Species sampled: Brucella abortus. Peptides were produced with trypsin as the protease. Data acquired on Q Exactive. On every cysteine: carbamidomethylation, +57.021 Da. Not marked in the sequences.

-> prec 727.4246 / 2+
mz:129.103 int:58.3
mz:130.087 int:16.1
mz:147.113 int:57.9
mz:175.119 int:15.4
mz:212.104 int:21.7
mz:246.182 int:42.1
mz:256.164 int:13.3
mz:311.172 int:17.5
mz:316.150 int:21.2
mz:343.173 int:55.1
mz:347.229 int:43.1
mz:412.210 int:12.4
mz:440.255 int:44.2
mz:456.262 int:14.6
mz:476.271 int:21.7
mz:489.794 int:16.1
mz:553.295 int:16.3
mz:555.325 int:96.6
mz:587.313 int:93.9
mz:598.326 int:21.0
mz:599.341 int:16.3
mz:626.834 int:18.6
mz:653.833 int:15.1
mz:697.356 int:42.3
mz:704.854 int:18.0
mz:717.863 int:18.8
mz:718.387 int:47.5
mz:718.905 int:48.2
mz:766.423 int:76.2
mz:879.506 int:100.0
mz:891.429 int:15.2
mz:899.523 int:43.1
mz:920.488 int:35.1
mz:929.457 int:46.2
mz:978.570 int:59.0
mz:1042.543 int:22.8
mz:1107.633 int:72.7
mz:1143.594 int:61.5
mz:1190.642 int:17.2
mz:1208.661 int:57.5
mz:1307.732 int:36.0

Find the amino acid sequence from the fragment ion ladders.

The precursor, m/z 727.4246 with charge state 2+, has neutral mass 1452.835 Da.

y series read C-terminus first; origin at water plus a proton (19.018):
y1 147.113: +128.095 = K
y2 246.182: +99.069 = V
y3 347.229: +101.047 = T
y4 476.271: +129.042 = E
y 899.523: +423.252 = a gap, left open
From the last y ion to the whole peptide (MH+): 554.32 = a gap, left open

b series | from N-terminus | start H+ (1.007):
b 343.173: +342.166 = a gap consistent with R + W
b 456.262: +113.089 = L/I
b 555.325: +99.063 = V
b 766.423: +211.098 = a gap consistent with N + P
b 879.506: +113.083 = L/I
b 978.570: +99.064 = V
b 1208.661: +230.091 = a gap consistent with E + T, or M + V
b 1307.732: +99.071 = V
Last b -> MH+ - H2O (whole peptide): 128.10 = K

Partial sequence: [342.166 Da]LV[211.098 Da]LVETVK. Read L as L or I.

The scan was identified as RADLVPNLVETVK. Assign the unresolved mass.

RAD weighs 342.165, for the gap of 342.166.
PN weighs 211.096, for the gap of 211.098.
Total: 1452.830 Da calculated, 1452.835 Da from the precursor.

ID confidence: high
Matched peaks: 129.103 is y1-H2O; 130.087 is y1-NH3; 147.113 is y1; 212.104 is PN internal; 246.182 is y2; 311.172 is VPN internal; 343.173 is b3; 347.229 is y3; 440.255 is b8^2; 456.262 is b4; 476.271 is y4; 489.794 is b9^2; 553.295 is PNLVE internal; 555.325 is b5; 718.905 is prec-NH3^2; 766.423 is b7; 879.506 is b8; 899.523 is y8; 978.570 is b9; 1107.633 is b10; 1190.642 is b11-H2O; 1208.661 is b11; 1307.732 is b12